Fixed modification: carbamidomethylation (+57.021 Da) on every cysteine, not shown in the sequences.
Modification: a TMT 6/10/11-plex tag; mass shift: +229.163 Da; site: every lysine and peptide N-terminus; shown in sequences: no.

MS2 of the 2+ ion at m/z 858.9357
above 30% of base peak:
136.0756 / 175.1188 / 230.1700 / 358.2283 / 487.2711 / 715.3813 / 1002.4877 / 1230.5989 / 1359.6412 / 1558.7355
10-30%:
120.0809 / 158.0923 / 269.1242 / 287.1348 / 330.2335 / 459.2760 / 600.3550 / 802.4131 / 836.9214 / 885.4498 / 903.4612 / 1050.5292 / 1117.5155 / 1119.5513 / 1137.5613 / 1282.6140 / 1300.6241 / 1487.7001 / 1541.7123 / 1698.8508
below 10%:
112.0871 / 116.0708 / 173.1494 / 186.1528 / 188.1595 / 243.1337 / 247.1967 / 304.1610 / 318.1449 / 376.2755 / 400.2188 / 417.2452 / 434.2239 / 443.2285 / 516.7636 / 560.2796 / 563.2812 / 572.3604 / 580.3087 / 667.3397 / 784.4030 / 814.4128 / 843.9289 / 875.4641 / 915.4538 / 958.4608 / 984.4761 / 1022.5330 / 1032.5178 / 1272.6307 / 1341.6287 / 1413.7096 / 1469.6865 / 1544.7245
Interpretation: QEIDSTFSYLER [99%]
Modifications: only the fixed ones
Theoretical neutral mass: 1715.8569 Da
Matched intensity: 83%
Cleavages seen: 11 of 11
Precursor neutral mass: 1715.857 Da
Marked peaks: 112.09 -> imm(R-NH3); 120.08 -> imm(F); 136.08 -> imm(Y); 158.09 -> y1-NH3; 175.12 -> y1; 230.17 -> tag ion; 243.13 -> int. EI; 287.13 -> y2-NH3; 304.16 -> y2; 330.23 -> a1; 358.23 -> b1; 400.22 -> y3-NH3; 417.25 -> y3; 459.28 -> a2; 487.27 -> b2; 563.28 -> y4-NH3; 572.36 -> a3; 580.31 -> y4; 600.36 -> b3; 667.34 -> y5; 715.38 -> b4; 784.40 -> b5-H2O; 802.41 -> b5; 814.41 -> y6; 875.46 -> a6; 885.45 -> b6-H2O; 903.46 -> b6; 915.45 -> y7; 984.48 -> y8-H2O; 1002.49 -> y8; 1022.53 -> a7; 1032.52 -> b7-H2O; 1050.53 -> b7; 1117.52 -> y9; 1119.55 -> b8-H2O; 1137.56 -> b8; 1230.60 -> y10; 1272.63 -> a9; 1282.61 -> b9-H2O; 1300.62 -> b9; 1341.63 -> y11-H2O; 1359.64 -> y11; 1413.71 -> b10

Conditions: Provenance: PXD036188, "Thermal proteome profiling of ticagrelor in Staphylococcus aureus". The sample was sourced from Staphylococcus aureus. Conditions of this sample: tmt mix: ticagrelor doses and temperatures (2D thermal proteome profiling). Digestion: trypsin. Instrument: Q Exactive.